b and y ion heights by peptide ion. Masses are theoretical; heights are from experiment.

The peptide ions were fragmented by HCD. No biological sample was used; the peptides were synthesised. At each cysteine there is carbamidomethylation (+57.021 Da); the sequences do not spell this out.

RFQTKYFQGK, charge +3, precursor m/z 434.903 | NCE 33
147.113	23	y_1
204.134	55	y_2
216.621	8	b_3 2+
240.134	2	y_4 2+
304.177	44	b_2
321.666	3	y_5 2+
331.193	2	b_5 2+
332.193	38	y_3
385.713	4	y_6 2+
412.724	29	b_6 2+
432.235	69	b_3
436.237	1	y_7 2+
479.261	73	y_4
486.259	15	b_7 2+
533.283	68	b_4
573.801	2	y_9 2+
578.799	3	b_9 2+
642.325	100	y_5
661.378	60	b_5
770.420	13	y_6
824.441	11	b_6
871.467	3	y_7
971.510	4	b_7

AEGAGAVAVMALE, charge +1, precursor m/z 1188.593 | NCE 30
258.108	17	b_3
261.145	14	y_2
386.167	12	b_5
457.204	55	b_6
556.273	64	b_7
627.310	100	b_8
726.378	62	b_9
857.419	20	b_10
928.456	16	b_11

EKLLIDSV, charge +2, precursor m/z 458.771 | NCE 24
118.086	61	y_1
205.118	100	y_2
258.145	12	b_2
320.145	39	y_3
371.229	21	b_3
400.232	5	b_7 2+
433.229	20	y_4
484.313	28	b_4
546.313	5	y_5
597.397	27	b_5
659.397	8	y_6
712.424	38	b_6
787.492	3	y_7
799.456	35	b_7

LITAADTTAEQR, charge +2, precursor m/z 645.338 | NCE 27
175.119	4	y_1
227.175	49	b_2
303.178	10	y_2
328.223	19	b_3
399.260	6	b_4
432.220	7	y_3
446.212	2	y_8 2+
470.297	5	b_5
481.731	1	y_9 2+
503.257	12	y_4
532.254	18	y_10 2+
585.324	2	b_6
588.796	3	y_11 2+
604.305	16	y_5
686.372	2	b_7
705.353	26	y_6
820.380	48	y_7
891.417	58	y_8
962.454	34	y_9
1063.501	100	y_10
1176.585	2	y_11

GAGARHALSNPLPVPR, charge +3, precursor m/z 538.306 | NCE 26
207.116	4	b_5 2+
234.650	5	y_4 2+
272.172	3	y_2
311.164	10	b_7 2+
339.719	13	y_6 2+
367.706	13	b_8 2+
396.740	2	y_7 2+
411.222	9	b_9 2+
468.244	34	b_10 2+
468.293	100	y_4
516.770	49	b_11 2+
532.317	3	y_10 2+
550.284	3	b_6
573.312	25	b_12 2+
581.377	7	y_5
621.322	6	b_7
678.430	40	y_6
734.406	7	b_8
742.926	4	y_14 2+
792.473	5	y_7
821.438	5	b_9
879.505	7	y_8
935.481	23	b_10

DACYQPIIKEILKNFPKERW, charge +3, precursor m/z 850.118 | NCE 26
187.071	4	b_2
205.097	3	y_1
347.102	35	b_3
510.165	7	b_4
552.801	4	y_8 2+
609.343	3	y_9 2+
638.224	9	b_5
665.885	3	y_10 2+
715.389	14	y_5
794.454	4	y_12 2+
843.948	6	b_14 2+
862.457	3	y_6
956.064	100	y_15 2+
976.500	9	y_7
1020.094	20	y_16 2+
1101.625	31	y_17 2+
1181.641	9	y_18 2+

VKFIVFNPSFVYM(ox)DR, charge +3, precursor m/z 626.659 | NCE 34
175.119	28	y_1
228.171	24	b_2
290.146	9	y_2
300.626	4	y_4 2+
350.160	3	y_5 2+
375.239	17	b_3
423.694	2	y_6 2+
424.755	3	b_7 2+
437.181	22	y_3
488.323	22	b_4
515.737	24	y_8 2+
587.392	19	b_5
600.245	100	y_4
699.313	66	y_5
734.460	18	b_6
846.381	73	y_6
848.503	28	b_7
933.413	27	y_7
1030.466	29	y_8
1032.588	4	b_9
1144.509	2	y_9
1179.656	3	b_10
1291.578	1	y_10

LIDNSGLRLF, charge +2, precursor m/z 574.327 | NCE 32
166.086	2	y_1
227.175	12	b_2
279.170	2	y_2
342.202	5	b_3
435.271	4	y_3
548.355	3	y_4
605.377	14	y_5
692.409	14	y_6
806.452	28	y_7
869.484	2	b_8
921.479	100	y_8
1034.563	9	y_9

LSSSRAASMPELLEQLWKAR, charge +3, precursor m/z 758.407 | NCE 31
175.119	30	y_1
201.123	32	b_2
246.156	18	y_2
374.251	23	y_3
401.240	7	y_6 2+
465.761	8	y_7 2+
494.748	7	b_10 2+
522.303	14	y_8 2+
559.269	30	b_11 2+
560.330	59	y_4
578.846	18	y_9 2+
615.811	26	b_12 2+
672.353	5	b_13 2+
673.414	35	y_5
691.893	35	y_11 2+
760.395	22	b_8
800.904	6	b_15 2+
801.473	60	y_6
891.435	100	b_9
930.516	92	y_7
950.485	6	b_17 2+
1043.600	60	y_8
1080.565	8	y_19 2+
1117.531	81	b_11
1156.684	22	y_9
1230.615	33	b_12
1343.699	6	b_13
1472.741	8	b_14

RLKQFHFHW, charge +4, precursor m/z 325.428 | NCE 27
199.647	4	b_3 2+
205.097	49	y_1
263.677	12	b_4 2+
270.192	100	b_2
270.829	5	b_6 3+
313.645	23	y_4 2+
337.211	9	b_5 2+
342.156	44	y_2
365.538	22	b_8 3+
387.180	18	y_5 2+
398.287	45	b_3
405.740	75	b_6 2+
479.275	26	b_7 2+
489.224	32	y_3
515.256	9	y_7 2+
526.346	10	b_4
626.283	16	y_4
773.352	6	y_5

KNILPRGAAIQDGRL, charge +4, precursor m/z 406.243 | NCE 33
132.102	10	y_1
230.629	1	y_4 2+
243.145	5	b_2
288.203	2	y_2
294.659	2	y_5 2+
345.224	59	y_3
356.229	7	b_3
390.248	2	b_7 2+
425.767	25	b_8 2+
460.251	87	y_4
461.285	100	b_9 2+
469.313	3	b_4
517.827	12	b_10 2+
588.310	21	y_5
850.526	3	b_8
921.563	12	b_9

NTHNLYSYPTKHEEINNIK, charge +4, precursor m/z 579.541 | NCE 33
147.113	10	y_1
216.098	2	b_2
260.197	5	y_2
290.646	2	b_5 2+
353.157	9	b_3
374.240	3	y_3
415.693	2	b_7 2+
441.574	22	y_11 3+
467.200	23	b_4
488.283	8	y_4
498.759	18	y_8 2+
562.807	9	y_9 2+
580.284	50	b_5
601.367	6	y_5
613.330	13	y_10 2+
661.857	100	y_11 2+
700.688	3	y_17 3+
730.409	7	y_6
786.904	21	y_13 2+
830.379	15	b_7
859.452	13	y_7
868.436	4	y_14 2+
996.511	24	y_8
1124.606	3	y_9
1225.654	2	y_10
1322.706	1	y_11

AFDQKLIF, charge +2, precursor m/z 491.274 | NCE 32
166.086	100	y_1
219.113	39	b_2
279.170	14	y_2
334.140	11	b_3
455.755	4	y_7 2+
462.198	18	b_4
520.349	14	y_4
590.293	20	b_5
648.408	9	y_5
703.377	91	b_6
763.435	29	y_6
816.461	17	b_7

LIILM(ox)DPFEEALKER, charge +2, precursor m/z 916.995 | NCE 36
175.119	15	y_1
227.175	68	b_2
304.162	9	y_2
340.259	18	b_3
432.257	8	y_3
559.796	13	y_9 2+
616.378	13	y_5
745.420	15	y_6
874.463	10	y_7
1021.531	7	y_8
1118.584	100	y_9
1233.611	18	y_10
1380.646	4	y_11